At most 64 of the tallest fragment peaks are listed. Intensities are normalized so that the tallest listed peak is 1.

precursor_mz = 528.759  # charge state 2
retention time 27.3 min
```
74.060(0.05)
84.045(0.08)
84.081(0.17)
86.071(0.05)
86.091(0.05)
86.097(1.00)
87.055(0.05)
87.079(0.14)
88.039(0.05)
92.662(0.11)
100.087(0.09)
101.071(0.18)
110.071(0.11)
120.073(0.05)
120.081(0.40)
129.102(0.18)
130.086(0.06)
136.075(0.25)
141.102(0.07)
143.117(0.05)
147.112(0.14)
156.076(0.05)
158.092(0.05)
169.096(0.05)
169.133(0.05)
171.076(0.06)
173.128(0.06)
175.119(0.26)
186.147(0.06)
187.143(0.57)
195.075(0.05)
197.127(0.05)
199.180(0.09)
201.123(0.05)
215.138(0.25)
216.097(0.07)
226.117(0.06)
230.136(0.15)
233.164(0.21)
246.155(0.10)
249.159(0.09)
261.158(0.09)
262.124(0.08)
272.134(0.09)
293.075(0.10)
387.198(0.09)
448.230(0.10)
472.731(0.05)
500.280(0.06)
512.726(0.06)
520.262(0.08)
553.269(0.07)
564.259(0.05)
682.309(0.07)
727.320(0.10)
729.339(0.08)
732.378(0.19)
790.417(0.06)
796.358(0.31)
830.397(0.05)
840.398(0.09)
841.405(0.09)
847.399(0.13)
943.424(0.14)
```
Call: IFNESQYR
Certainty: 0.99
Mods: none
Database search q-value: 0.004
Taxon: Homo sapiens
Neutral mass: 1055.503 Da
Cleavage: one end was not made by the enzyme
Residues the ladder does not order: S5-Y7
Peak identities: 175.119: y1 +R, 553.269: y4 +SQY, 682.309: y5 +E, 796.358: y6 +N, 943.424: y7 +F, 261.158: b2 +IF, 158.092: y1-17, 448.230: y3-18, 233.164: a2, 84.045: immonium E-18, 86.097: immonium L/I, 87.055: immonium N, 101.071: immonium Q, 120.081: immonium F, 136.075: immonium Y

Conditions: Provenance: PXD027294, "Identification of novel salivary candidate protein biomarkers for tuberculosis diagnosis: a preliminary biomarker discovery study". The sample comes from Homo sapiens. Conditions of this sample: material: saliva. Protein cleavage by trypsin. Fragment spectra were generated by HCD and measured on Q Exactive.